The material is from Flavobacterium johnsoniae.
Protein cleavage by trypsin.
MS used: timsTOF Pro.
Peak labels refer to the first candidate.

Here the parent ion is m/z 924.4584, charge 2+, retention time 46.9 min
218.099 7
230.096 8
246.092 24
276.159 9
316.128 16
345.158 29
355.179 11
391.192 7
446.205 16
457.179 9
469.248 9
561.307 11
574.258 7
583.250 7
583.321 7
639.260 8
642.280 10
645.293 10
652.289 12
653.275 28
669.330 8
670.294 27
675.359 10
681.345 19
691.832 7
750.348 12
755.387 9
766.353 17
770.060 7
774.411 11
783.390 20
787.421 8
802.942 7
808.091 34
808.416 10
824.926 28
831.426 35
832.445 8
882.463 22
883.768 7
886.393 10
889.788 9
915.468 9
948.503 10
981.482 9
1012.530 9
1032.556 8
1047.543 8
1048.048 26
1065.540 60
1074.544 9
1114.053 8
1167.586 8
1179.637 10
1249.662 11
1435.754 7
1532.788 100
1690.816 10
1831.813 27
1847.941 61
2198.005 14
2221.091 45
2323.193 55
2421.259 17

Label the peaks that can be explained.
b3 = 316.128, int(PWA) = 355.179, y3 = 391.192, y5 = 561.307, b6-H2O = 652.289, b6-NH3 = 653.275, b6 = 670.294, y6 = 675.359, a7 = 755.387, b7-NH3 = 766.353, y7 = 774.411, b7 = 783.390, y8 = 831.426, p-H2O(2+) = 915.468, y10-H2O = 1047.543, y10 = 1065.540, y12 = 1249.662, y13 = 1435.754, y14 = 1532.788

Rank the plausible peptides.
SNNPWAISFGVNAVDTR - 0.99

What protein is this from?
Thrombospondin type 3 repeat-containing protein (SAMN05444388_109118, A0A1M5S404), residues 24 to 40; the same sequence is also encoded elsewhere (other genes: 2).

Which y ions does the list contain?
y3, y5, y6, y7, y8, y10, y12, y13 and y14.

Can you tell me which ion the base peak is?
m/z 1532.788 = y14; the last 14 residues (PWAISFGVNAVDTR), charge 1+.